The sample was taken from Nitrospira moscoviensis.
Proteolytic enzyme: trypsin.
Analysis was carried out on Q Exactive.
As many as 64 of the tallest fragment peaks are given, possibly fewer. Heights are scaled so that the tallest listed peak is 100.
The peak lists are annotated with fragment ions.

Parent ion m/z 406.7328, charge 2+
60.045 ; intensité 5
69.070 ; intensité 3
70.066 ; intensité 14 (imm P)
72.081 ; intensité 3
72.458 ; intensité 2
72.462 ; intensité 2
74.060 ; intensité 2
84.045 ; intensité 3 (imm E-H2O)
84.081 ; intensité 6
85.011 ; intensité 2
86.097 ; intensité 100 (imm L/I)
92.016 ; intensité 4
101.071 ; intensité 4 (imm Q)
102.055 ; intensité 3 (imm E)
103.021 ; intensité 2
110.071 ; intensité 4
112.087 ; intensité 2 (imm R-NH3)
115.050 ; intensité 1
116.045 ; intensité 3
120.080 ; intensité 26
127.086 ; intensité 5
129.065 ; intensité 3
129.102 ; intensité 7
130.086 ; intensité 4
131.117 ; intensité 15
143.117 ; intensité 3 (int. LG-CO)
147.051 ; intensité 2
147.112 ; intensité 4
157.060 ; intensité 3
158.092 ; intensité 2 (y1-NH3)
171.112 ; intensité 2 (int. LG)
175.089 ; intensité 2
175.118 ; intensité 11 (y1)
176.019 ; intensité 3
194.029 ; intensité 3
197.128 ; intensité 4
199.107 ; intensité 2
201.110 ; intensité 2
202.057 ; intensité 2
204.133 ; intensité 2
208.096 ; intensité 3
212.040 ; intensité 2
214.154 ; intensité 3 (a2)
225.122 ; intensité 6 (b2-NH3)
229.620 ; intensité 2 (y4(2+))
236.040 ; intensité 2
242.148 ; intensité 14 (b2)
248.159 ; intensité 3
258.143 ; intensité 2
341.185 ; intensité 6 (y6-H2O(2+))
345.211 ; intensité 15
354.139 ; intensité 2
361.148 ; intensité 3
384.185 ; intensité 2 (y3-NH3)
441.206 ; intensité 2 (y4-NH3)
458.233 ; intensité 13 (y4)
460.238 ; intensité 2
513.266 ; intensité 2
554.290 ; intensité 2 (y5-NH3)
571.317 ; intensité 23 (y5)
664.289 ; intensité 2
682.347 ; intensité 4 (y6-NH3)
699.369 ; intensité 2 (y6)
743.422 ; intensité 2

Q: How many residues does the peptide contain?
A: It contains 7 residues.

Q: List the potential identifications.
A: {"IQLGPER": 0.99}